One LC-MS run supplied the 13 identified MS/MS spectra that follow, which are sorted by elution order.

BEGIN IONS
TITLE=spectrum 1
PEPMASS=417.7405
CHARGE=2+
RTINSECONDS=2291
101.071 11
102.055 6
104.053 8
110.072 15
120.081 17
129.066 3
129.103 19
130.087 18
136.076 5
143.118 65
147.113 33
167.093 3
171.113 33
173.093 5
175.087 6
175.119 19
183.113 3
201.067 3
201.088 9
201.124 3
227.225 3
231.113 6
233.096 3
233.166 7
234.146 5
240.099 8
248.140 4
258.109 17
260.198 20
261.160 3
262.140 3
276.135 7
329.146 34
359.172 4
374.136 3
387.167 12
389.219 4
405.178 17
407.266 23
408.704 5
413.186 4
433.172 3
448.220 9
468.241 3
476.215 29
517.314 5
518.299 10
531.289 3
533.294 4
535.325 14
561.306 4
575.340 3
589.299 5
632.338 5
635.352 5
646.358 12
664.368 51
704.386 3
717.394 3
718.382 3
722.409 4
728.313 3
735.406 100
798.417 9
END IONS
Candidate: VAEQFIK
Certainty: 0.99
Competing matches: nothing close
Marked peaks: 147.11 = y1 +K, 260.20 = y2 +I, 407.27 = y3 +F, 535.33 = y4 +Q, 664.37 = y5 +E, 735.41 = y6 +A, 171.11 = b2 +VA, 129.10 = y1-18, 130.09 = y1-17, 517.31 = y4-18, 518.30 = y4-17, 646.36 = y5-18, 717.39 = y6-18, 718.38 = y6-17, 143.12 = a2, 173.09 = AE-28 internal, 201.09 = AE internal, 233.17 = FI-28 internal, 240.10 = EQ-18 internal, 248.14 = QF-28 internal, 258.11 = EQ internal, 261.16 = FI internal, 276.14 = QF internal, 329.15 = AEQ internal, 387.17 = EQF-18 internal, 389.22 = QFI internal, 405.18 = EQF internal, 476.22 = AEQF internal, 101.07 = immonium Q, 102.06 = immonium E, 120.08 = immonium F

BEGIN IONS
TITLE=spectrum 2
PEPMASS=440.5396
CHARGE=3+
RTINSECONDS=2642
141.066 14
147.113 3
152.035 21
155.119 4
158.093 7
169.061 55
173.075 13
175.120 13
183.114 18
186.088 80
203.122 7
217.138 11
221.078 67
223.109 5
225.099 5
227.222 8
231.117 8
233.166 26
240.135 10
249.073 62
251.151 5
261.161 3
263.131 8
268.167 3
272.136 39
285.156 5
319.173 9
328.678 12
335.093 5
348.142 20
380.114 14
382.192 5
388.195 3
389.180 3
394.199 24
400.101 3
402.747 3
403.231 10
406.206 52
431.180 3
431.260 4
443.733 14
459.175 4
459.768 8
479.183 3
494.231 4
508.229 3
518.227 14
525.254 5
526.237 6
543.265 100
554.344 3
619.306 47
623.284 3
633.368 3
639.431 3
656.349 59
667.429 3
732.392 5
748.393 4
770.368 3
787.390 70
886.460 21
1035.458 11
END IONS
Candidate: GQVC[+45.9877]VMIHSGSR
Certainty: 0.90
Competing matches: nothing close
Marked peaks: 175.12 = y1 +R, 319.17 = y3 +GS, 406.21 = y4 +S, 543.27 = y5 +H, 272.14 = y5(2+), 656.35 = y6 +I, 328.68 = y6(2+), 787.39 = y7 +M, 394.20 = y7(2+), 886.46 = y8 +V, 443.73 = y8(2+), 1035.46 = y9 +C[+45.9877], 518.23 = y9(2+), 186.09 = b2 +GQ, 285.16 = b3 +V, 388.20 = y4-18, 389.18 = y4-17, 525.25 = y5-18, 526.24 = y5-17, 263.13 = y5-18(2+), 770.37 = y7-17, 623.28 = y11-17(2+), 169.06 = b2-17, 158.09 = a2, 203.12 = VM-28 internal, 221.08 = VC[+45.9877]-28 internal, 225.10 = HS internal, 231.12 = VM internal, 249.07 = VC[+45.9877] internal, 251.15 = IH internal, 348.14 = VC[+45.9877]V internal, 380.11 = C[+45.9877]VM internal, 382.19 = MIH internal, 479.18 = VC[+45.9877]VM internal

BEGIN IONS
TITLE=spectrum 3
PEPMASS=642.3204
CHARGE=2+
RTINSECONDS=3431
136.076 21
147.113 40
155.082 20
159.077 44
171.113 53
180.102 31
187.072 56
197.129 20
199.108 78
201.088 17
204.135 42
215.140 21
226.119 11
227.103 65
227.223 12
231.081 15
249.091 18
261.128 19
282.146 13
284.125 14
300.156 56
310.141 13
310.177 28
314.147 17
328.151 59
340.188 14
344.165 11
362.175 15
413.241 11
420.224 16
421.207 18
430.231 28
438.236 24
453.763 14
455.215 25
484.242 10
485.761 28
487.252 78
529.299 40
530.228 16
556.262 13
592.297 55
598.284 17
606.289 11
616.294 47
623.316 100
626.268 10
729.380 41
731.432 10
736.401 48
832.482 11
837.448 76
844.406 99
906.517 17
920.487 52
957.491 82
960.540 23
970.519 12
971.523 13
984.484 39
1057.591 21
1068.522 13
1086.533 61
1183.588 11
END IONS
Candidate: DAIM(+15.99)TIGQQYK
Certainty: 0.99
Competing matches: nothing close
Marked peaks: 147.11 = y1 +K, 310.18 = y2 +Y, 438.24 = y3 +Q, 623.32 = y5 +GQ, 736.40 = y6 +I, 837.45 = y7 +T, 984.48 = y8 +M(+15.99), 187.07 = b2 +DA, 300.16 = b3 +I, 420.22 = y3-18, 421.21 = y3-17, 606.29 = y5-17, 920.49 = y8-64, 282.15 = b3-18, 484.24 = b5-64, 530.23 = b5-18, 159.08 = a2, 314.15 = GQQ internal, 344.17 = IM(+15.99)T-18 internal, 362.18 = IM(+15.99)T internal, 136.08 = immonium Y

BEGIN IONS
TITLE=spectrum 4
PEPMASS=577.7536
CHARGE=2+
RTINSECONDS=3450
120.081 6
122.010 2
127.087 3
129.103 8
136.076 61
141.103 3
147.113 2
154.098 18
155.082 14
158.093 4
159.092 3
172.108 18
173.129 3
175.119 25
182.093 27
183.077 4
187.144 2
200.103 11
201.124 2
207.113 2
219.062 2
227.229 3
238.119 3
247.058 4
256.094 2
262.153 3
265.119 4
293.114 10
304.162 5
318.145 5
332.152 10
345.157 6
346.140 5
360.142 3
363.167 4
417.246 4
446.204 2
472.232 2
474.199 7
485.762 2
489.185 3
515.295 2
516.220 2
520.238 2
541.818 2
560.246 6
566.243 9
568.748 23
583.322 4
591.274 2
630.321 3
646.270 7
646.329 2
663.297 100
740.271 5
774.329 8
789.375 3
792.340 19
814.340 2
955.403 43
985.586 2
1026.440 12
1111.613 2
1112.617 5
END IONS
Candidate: QAYEPC[+45.9877]LER
Certainty: 0.90
Competing matches: nothing close
Marked peaks: 175.12 = y1 +R, 304.16 = y2 +E, 417.25 = y3 +L, 566.24 = y4 +C[+45.9877], 663.30 = y5 +P, 332.15 = y5(2+), 792.34 = y6 +E, 955.40 = y7 +Y, 1026.44 = y8 +A, 200.10 = b2 +QA, 363.17 = b3 +Y, 158.09 = y1-17, 646.27 = y5-17, 774.33 = y6-18, 182.09 = b2-18, 183.08 = b2-17, 345.16 = b3-18, 346.14 = b3-17, 474.20 = b4-18, 172.11 = a2, 568.75 = prec-18(2+), 219.06 = PC[+45.9877]-28 internal, 247.06 = PC[+45.9877] internal, 265.12 = YE-28 internal, 293.11 = YE internal, 360.14 = PC[+45.9877]L internal, 489.19 = EPC[+45.9877]L internal, 136.08 = immonium Y

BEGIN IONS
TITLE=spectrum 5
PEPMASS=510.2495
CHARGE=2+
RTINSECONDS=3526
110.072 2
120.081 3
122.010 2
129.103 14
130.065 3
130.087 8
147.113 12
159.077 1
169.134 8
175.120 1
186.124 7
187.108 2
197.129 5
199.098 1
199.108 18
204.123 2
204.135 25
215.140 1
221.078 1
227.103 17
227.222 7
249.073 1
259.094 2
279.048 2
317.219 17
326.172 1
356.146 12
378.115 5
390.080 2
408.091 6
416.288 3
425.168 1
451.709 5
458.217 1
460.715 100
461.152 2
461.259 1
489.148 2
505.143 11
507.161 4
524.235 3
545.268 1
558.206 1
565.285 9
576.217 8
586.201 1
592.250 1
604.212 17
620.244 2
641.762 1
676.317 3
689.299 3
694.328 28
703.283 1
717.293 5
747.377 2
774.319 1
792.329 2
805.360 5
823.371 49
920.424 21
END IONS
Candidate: VPEEC[+45.9877]VLGK
Certainty: 0.90
Competing matches: nothing close
Marked peaks: 147.11 = y1 +K, 204.14 = y2 +G, 317.22 = y3 +L, 416.29 = y4 +V, 565.29 = y5 +C[+45.9877], 694.33 = y6 +E, 823.37 = y7 +E, 920.42 = y8 +P, 460.72 = y8(2+), 197.13 = b2 +VP, 326.17 = b3 +E, 604.21 = b5 +EC[+45.9877], 703.28 = b6 +V, 129.10 = y1-18, 130.09 = y1-17, 186.12 = y2-18, 187.11 = y2-17, 676.32 = y6-18, 805.36 = y7-18, 451.71 = y8-18(2+), 586.20 = b5-18, 169.13 = a2, 576.22 = a5, 199.11 = PE-28 internal, 221.08 = C[+45.9877]V-28 internal, 227.10 = PE internal, 249.07 = C[+45.9877]V internal, 259.09 = EE internal, 279.05 = EC[+45.9877] internal, 356.15 = PEE internal, 378.12 = EC[+45.9877]V internal, 390.08 = EEC[+45.9877]-18 internal, 408.09 = EEC[+45.9877] internal, 505.14 = PEEC[+45.9877] internal, 507.16 = EEC[+45.9877]V internal, 717.29 = PEEC[+45.9877]VL internal

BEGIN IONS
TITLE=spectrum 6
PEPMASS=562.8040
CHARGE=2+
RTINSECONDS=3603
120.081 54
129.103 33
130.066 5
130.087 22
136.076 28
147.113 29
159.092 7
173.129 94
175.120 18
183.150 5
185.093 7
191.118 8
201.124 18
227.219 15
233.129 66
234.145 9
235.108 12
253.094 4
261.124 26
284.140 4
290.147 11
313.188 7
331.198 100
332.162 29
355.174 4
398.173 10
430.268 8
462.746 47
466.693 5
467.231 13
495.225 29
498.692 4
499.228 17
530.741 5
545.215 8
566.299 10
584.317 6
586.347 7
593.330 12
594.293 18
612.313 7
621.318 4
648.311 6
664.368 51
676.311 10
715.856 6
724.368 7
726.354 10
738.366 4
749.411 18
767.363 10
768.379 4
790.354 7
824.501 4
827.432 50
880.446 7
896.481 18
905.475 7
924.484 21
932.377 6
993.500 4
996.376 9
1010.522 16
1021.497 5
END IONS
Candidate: SLPYAYVPSK
Certainty: 0.99
Competing matches: nothing close
Marked peaks: 147.11 = y1 +K, 234.15 = y2 +S, 331.20 = y3 +P, 430.27 = y4 +V, 593.33 = y5 +Y, 664.37 = y6 +A, 827.43 = y7 +Y, 924.48 = y8 +P, 462.75 = y8(2+), 201.12 = b2 +SL, 129.10 = y1-18, 130.09 = y1-17, 313.19 = y3-18, 173.13 = a2, 185.09 = PS internal, 233.13 = PY-28 internal, 235.11 = YA internal, 261.12 = PY internal, 332.16 = PYA internal, 398.17 = YAY internal, 495.23 = PYAY internal, 594.29 = PYAYV internal, 136.08 = immonium Y
Probably mixed in: RM(+15.99)DGSLNFYRPWK (3+), giving 586.35 = y4, 676.31 = b6, 749.41 = y5, 790.35 = b7, 896.48 = y6, 1010.52 = y7

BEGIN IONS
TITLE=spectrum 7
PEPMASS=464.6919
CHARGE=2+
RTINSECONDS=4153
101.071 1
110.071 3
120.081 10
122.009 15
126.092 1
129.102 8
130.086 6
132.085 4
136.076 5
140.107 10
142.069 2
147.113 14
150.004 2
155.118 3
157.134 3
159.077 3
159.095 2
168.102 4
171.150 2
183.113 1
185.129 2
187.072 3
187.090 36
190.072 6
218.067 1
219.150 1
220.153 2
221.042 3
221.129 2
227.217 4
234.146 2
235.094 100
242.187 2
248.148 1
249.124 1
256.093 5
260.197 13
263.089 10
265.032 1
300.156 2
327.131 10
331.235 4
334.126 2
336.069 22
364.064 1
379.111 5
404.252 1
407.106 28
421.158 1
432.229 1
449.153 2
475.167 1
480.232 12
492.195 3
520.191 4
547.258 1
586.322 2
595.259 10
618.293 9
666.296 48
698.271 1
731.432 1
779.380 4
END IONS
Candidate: C[+45.9877]LADC[+45.9877]AIK
Certainty: 0.90
Competing matches: nothing close
Marked peaks: 147.11 = y1 +K, 260.20 = y2 +I, 331.24 = y3 +A, 480.23 = y4 +C[+45.9877], 595.26 = y5 +D, 666.30 = y6 +A, 779.38 = y7 +L, 263.09 = b2 +C[+45.9877]L, 334.13 = b3 +A, 449.15 = b4 +D, 129.10 = y1-18, 130.09 = y1-17, 242.19 = y2-18, 122.01 = a1, 235.09 = a2, 421.16 = a4, 157.13 = LA-28 internal, 159.08 = AD-28 internal, 185.13 = LA internal, 187.07 = AD internal, 221.04 = C[+45.9877]A internal, 265.03 = DC[+45.9877] internal, 300.16 = LAD internal, 336.07 = ADC[+45.9877] internal, 407.11 = ADC[+45.9877]A internal

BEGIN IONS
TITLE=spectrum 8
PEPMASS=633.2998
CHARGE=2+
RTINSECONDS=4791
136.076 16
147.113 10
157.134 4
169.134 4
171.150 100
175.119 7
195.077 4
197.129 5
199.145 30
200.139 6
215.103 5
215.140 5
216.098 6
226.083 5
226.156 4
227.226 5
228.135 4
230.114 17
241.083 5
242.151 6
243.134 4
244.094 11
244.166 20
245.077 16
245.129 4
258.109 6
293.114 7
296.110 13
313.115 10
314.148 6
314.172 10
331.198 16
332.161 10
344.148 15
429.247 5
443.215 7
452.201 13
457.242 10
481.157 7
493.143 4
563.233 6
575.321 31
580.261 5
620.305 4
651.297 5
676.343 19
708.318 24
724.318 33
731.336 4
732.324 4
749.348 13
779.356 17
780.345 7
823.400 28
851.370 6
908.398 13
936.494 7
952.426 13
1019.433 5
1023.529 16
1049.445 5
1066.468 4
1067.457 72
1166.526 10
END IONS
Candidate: VVDEVC[+45.9877]PFSPK
Certainty: 0.90
Competing matches: nothing close
Marked peaks: 147.11 = y1 +K, 244.17 = y2 +P, 331.20 = y3 +S, 575.32 = y5 +PF, 724.32 = y6 +C[+45.9877], 952.43 = y8 +EV, 1067.46 = y9 +D, 1166.53 = y10 +V, 199.15 = b2 +VV, 314.17 = b3 +D, 443.22 = b4 +E, 226.16 = y2-18, 1049.45 = y9-18, 171.15 = a2, 215.10 = VD internal, 245.08 = DE internal, 245.13 = PF internal, 314.15 = PFS-18 internal, 332.16 = PFS internal, 344.15 = VDE internal, 481.16 = C[+45.9877]PFS internal, 493.14 = DEVC[+45.9877] internal

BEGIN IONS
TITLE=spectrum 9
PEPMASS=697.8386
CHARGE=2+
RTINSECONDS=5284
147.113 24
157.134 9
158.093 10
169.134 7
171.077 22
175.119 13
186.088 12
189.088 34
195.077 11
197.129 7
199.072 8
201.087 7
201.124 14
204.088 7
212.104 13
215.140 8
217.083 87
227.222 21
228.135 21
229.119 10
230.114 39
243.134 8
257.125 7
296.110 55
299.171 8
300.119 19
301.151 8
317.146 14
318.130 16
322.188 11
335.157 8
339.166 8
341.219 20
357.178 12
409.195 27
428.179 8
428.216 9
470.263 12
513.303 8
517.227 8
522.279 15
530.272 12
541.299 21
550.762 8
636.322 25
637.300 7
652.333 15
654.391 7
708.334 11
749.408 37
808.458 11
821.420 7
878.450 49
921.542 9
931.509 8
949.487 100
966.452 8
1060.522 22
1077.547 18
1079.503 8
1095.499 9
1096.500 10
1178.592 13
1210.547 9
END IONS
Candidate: TDTQAELNLIC[+45.9877]K
Certainty: 0.90
Competing matches: nothing close
Marked peaks: 147.11 = y1 +K, 296.11 = y2 +C[+45.9877], 409.20 = y3 +I, 522.28 = y4 +L, 636.32 = y5 +N, 749.41 = y6 +L, 878.45 = y7 +E, 949.49 = y8 +A, 1077.55 = y9 +Q, 1178.59 = y10 +T, 217.08 = b2 +TD, 318.13 = b3 +T, 517.23 = b5 +QA, 1060.52 = y9-17, 530.27 = y9-18(2+), 199.07 = b2-18, 300.12 = b3-18, 428.18 = b4-18, 189.09 = a2, 201.09 = AE internal, 212.10 = TQ-18 internal, 215.14 = EL-28 internal, 228.14 = LN internal, 230.11 = TQ internal, 243.13 = EL internal, 301.15 = TQA internal, 339.17 = ELN-18 internal, 341.22 = LNL internal, 357.18 = ELN internal, 428.22 = AELN internal, 470.26 = ELNL internal

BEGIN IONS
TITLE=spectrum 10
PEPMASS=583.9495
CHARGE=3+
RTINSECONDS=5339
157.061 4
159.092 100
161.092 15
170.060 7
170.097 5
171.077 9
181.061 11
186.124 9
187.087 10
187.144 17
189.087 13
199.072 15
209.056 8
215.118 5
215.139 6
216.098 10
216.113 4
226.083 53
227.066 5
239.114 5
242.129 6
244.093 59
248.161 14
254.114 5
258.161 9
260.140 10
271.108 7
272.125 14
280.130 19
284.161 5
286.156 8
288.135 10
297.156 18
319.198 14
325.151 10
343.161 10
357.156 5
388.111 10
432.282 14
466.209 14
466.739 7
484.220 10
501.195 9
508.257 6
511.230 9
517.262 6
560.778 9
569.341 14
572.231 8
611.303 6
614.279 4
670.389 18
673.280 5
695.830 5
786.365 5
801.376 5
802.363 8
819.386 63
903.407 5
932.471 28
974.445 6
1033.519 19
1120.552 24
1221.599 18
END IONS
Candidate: ENVWTSTIC[+45.9877]THLATK
Certainty: 0.90
Competing matches: nothing close
Marked peaks: 248.16 = y2 +TK, 319.20 = y3 +A, 432.28 = y4 +L, 569.34 = y5 +H, 670.39 = y6 +T, 819.39 = y7 +C[+45.9877], 932.47 = y8 +I, 466.74 = y8(2+), 1033.52 = y9 +T, 517.26 = y9(2+), 1120.55 = y10 +S, 560.78 = y10(2+), 1221.60 = y11 +T, 611.30 = y11(2+), 244.09 = b2 +EN, 343.16 = b3 +V, 802.36 = b14(2+), 801.38 = y7-18, 508.26 = y9-18(2+), 695.83 = y12-17(2+), 226.08 = b2-18, 227.07 = b2-17, 325.15 = b3-18, 511.23 = b4-18, 216.10 = a2, 161.09 = TS-28 internal, 171.08 = TS-18 internal, 187.14 = TI-28 internal, 189.09 = TS internal, 215.14 = TI internal, 239.11 = TH internal, 258.16 = VW-28 internal, 260.14 = WT-28 internal, 286.16 = VW internal, 288.14 = WT internal, 388.11 = C[+45.9877]TH internal, 501.20 = IC[+45.9877]TH internal, 159.09 = immonium W

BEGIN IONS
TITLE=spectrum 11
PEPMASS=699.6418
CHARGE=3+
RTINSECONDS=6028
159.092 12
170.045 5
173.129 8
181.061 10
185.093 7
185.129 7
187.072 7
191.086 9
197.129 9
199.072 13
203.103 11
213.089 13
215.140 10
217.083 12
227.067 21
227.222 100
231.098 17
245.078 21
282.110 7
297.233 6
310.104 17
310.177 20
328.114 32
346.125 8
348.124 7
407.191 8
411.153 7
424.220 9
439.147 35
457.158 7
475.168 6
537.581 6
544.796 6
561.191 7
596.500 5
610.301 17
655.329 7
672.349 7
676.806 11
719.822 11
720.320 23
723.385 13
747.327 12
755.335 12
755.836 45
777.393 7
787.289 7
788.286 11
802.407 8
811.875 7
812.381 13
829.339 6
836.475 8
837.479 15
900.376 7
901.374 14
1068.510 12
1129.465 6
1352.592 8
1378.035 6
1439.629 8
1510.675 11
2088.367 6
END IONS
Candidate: EDTEIASDC[+45.9877]NHLLWNYK
Certainty: 0.90
Competing matches: nothing close
Marked peaks: 310.18 = y2 +YK, 424.22 = y3 +N, 610.30 = y4 +W, 723.39 = y5 +L, 836.48 = y6 +L, 719.82 = y11(2+), 755.34 = y12(2+) +A, 811.88 = y13(2+) +I, 245.08 = b2 +ED, 346.13 = b3 +T, 475.17 = b4 +E, 407.19 = y3-17, 227.07 = b2-18, 328.11 = b3-18, 457.16 = b4-18, 217.08 = a2, 159.09 = immonium W

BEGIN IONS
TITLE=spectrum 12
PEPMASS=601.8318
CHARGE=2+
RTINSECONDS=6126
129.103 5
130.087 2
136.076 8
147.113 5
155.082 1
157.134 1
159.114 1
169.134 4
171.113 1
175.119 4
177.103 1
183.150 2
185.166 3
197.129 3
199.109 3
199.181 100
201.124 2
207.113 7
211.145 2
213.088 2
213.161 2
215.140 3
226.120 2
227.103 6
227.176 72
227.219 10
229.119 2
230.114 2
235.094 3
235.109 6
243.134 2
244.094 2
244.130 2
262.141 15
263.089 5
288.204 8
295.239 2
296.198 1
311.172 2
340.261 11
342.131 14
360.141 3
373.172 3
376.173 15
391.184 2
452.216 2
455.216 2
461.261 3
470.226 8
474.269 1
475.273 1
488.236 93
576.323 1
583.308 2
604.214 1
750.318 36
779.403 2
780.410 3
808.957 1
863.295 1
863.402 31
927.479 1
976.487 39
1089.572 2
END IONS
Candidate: LIILC[+45.9877]LPEDK
Certainty: 0.90
Competing matches: nothing close
Marked peaks: 147.11 = y1 +K, 262.14 = y2 +D, 391.18 = y3 +E, 488.24 = y4 +P, 750.32 = y6 +C[+45.9877]L, 863.40 = y7 +L, 976.49 = y8 +I, 1089.57 = y9 +I, 227.18 = b2 +LI, 340.26 = b3 +I, 129.10 = y1-18, 130.09 = y1-17, 244.13 = y2-18, 373.17 = y3-18, 470.23 = y4-18, 583.31 = y5-18, 199.18 = a2, 183.15 = LP-28 internal, 199.11 = PE-28 internal, 211.15 = LP internal, 227.10 = PE internal, 235.09 = LC[+45.9877]-28 internal, 263.09 = LC[+45.9877] internal, 342.13 = PED internal, 360.14 = C[+45.9877]LP internal, 376.17 = ILC[+45.9877] internal, 455.22 = LPED internal

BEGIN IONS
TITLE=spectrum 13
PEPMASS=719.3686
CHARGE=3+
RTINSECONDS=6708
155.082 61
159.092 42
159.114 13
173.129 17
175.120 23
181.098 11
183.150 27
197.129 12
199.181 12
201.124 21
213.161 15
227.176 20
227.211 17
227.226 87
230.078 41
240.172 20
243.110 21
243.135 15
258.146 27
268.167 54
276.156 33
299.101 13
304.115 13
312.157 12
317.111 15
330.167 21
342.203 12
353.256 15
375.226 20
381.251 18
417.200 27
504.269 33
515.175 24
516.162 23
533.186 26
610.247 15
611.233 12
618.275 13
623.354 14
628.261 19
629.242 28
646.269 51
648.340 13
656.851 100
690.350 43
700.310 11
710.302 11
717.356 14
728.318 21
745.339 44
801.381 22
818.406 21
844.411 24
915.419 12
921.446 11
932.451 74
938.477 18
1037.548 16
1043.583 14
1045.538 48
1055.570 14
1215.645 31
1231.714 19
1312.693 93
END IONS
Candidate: NDSSELVVPGLLNQWEVEK
Certainty: 0.99
Competing matches: nothing close
Marked peaks: 276.16 = y2 +EK, 375.23 = y3 +V, 504.27 = y4 +E, 690.35 = y5 +W, 818.41 = y6 +Q, 932.45 = y7 +N, 1045.54 = y8 +L, 1215.65 = y10 +GL, 1312.69 = y11 +P, 656.85 = y11(2+), 230.08 = b2 +ND, 317.11 = b3 +S, 533.19 = b5 +SE, 646.27 = b6 +L, 745.34 = b7 +V, 844.41 = b8 +V, 258.15 = y2-18, 801.38 = y6-17, 915.42 = y7-17, 648.34 = y11-17(2+), 299.10 = b3-18, 515.18 = b5-18, 516.16 = b5-17, 628.26 = b6-18, 629.24 = b6-17, 728.32 = b7-17, 618.28 = a6, 155.08 = PG internal, 197.13 = VP internal, 199.18 = LL-28 internal, 213.16 = LV internal, 227.18 = LL internal, 243.11 = NQ internal, 243.14 = EL internal, 268.17 = PGL internal, 304.12 = SSE internal, 312.16 = SEL-18 internal, 330.17 = SEL internal, 342.20 = ELV internal, 381.25 = PGLL internal, 417.20 = SSEL internal, 623.35 = PGLLNQ internal, 159.09 = immonium W

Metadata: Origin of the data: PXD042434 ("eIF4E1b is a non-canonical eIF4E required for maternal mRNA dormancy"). Species of origin: Danio rerio. The study asks how the germline-specific cap-binding protein eIF4E1b stores and represses maternal mRNAs in zebrafish. Interaction partners were identified by anti-GFP immunoprecipitation with mass spectrometry from oocytes and embryos expressing GFP-tagged eIF4E1b or eIF4E1c, with wild-type lysates as bead controls. TMT proteomics of embryo stages and proteomics of mutant gonads were also performed. The proteins underwent trypsin digestion. Method used for fragmentation: HCD.